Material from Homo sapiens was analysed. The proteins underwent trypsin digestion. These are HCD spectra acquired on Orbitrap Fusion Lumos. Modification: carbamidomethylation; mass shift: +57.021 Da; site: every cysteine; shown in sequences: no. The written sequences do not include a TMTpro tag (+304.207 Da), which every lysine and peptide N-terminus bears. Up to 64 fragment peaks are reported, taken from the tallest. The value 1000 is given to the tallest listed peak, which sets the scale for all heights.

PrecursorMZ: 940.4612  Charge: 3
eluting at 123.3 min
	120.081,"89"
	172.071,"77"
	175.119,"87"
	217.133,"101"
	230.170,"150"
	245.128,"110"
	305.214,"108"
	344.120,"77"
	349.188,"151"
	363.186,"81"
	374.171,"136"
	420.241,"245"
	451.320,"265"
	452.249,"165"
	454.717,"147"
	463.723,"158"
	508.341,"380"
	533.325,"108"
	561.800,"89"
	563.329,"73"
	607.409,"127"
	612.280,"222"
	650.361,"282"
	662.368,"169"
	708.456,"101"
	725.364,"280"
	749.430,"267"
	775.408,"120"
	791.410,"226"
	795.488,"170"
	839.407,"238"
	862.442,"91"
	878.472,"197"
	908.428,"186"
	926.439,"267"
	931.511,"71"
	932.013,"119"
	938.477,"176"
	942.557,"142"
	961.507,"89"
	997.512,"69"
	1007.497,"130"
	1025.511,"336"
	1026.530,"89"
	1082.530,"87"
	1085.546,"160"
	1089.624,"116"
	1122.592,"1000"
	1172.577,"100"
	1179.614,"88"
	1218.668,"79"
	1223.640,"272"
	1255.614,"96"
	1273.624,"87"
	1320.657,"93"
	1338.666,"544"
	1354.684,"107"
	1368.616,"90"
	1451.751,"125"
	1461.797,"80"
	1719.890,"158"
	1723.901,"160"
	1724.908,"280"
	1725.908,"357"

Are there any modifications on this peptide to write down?
Yes, oxidation on M1.

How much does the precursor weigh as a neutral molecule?
2818.362 Da, from (m/z − 1.00728) × 3.

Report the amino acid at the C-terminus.
Arginine, symbol R.

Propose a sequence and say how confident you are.
M[Oxidation]CINSVGNGDIDTPFEVSQFLR, 0.99

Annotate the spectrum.
immonium F: 120.081
internal GN: 172.071
y1: 175.119
internal PF-CO: 217.133
internal PF: 245.128
whole tag: 305.214
internal GNGD: 344.120
internal PFE: 374.171
b1: 452.249
y9++: 561.800
y4: 563.329
b2: 612.280
y5: 650.361
b3: 725.364
y6: 749.430
b4-CH4SO: 775.408
b4: 839.407
b5-CH4SO: 862.442
y7: 878.472
b5-H2O: 908.428
b5: 926.439
b6-CH4SO: 961.507
a6: 997.512
b6-H2O: 1007.497
b6: 1025.511
b7: 1082.530
y9: 1122.592
y10: 1223.640
y11-H2O: 1320.657
y11: 1338.666
b10: 1368.616
y12: 1451.751

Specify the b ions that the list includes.
b1, b2, b3, b4, b5, b6, b7 and b10.

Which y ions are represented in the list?
y1, y4, y5, y6, y7, y9, y10, y11 and y12.

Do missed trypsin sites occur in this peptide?
The peptide contains none.